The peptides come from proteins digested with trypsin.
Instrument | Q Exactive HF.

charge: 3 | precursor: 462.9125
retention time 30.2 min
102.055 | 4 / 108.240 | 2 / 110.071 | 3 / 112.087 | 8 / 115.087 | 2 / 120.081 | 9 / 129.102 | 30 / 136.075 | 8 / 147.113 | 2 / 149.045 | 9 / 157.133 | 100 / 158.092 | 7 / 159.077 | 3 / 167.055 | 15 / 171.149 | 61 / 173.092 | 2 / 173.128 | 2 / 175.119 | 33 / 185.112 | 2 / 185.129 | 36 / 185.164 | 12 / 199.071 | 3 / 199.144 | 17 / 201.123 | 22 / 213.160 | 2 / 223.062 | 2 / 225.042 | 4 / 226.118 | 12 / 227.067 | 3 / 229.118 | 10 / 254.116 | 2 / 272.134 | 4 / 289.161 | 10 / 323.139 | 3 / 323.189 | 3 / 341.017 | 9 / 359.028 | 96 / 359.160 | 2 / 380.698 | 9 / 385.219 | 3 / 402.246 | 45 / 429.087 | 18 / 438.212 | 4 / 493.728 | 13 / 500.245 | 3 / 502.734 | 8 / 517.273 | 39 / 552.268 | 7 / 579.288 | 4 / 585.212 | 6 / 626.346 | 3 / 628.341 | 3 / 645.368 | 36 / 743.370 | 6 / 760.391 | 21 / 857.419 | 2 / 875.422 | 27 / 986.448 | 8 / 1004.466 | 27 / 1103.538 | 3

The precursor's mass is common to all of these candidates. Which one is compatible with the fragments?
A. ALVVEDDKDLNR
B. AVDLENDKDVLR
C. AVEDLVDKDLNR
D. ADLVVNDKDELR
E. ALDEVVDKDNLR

ALVVEDDKDLNR, option A.

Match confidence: high, 99%
Assignments:
y1 +R	175.119
y2 +N	289.161
y3 +L	402.246
y4 +D	517.273
y5 +K	645.368
y5++	323.189
y6 +D	760.391
y6++	380.698
y7 +D	875.422
y7++	438.212
y8 +E	1004.466
y8++	502.734
y9 +V	1103.538
y9++	552.268
b2 +AL	185.129
y1-NH3	158.092
y2-NH3	272.134
y3-NH3	385.219
y4-NH3	500.245
y5-NH3	628.341
y6-NH3	743.370
y7-H2O	857.419
y8-H2O	986.448
y8-H2O++	493.728
a2	157.133
int VV-CO	171.149
int LV-CO	185.164
int VV	199.144
int VE-CO	201.123
int LV	213.160
int VE	229.118
immonium E	102.055
immonium R-NH3	112.087